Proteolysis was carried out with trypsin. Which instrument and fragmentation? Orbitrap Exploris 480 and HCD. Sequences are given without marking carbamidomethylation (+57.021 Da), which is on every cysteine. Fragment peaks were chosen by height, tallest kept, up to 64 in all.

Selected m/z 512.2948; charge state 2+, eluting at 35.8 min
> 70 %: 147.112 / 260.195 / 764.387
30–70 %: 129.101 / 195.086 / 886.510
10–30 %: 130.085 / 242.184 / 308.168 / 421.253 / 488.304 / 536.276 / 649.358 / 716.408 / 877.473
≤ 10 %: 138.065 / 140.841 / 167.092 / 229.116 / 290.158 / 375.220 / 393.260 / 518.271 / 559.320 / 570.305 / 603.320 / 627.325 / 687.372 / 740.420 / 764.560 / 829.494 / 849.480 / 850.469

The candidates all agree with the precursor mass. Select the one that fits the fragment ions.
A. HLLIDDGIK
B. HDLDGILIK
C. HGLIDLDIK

C: HGLIDLDIK.

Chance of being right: 99%
Peak labels: 764.387 [b(7)] | 260.195 [y(2)] | 147.112 [y(1)] | 129.101 [y(1)-H2O] | 195.086 [b(2)] | 886.510 [y(8)] | 130.085 [y(1)-NH3] | 536.276 [b(5)] | 308.168 [b(3)] | 488.304 [y(4)] | 421.253 [b(4)] | 649.358 [b(6)] | 716.408 [y(6)] | 242.184 [y(2)-H2O] | 877.473 [b(8)] | 829.494 [y(7)] | 290.158 [b(3)-H2O] | 375.220 [y(3)] | 518.271 [b(5)-H2O] | 229.116 [internal ID] | 849.480 [a(8)] | 167.092 [a(2)]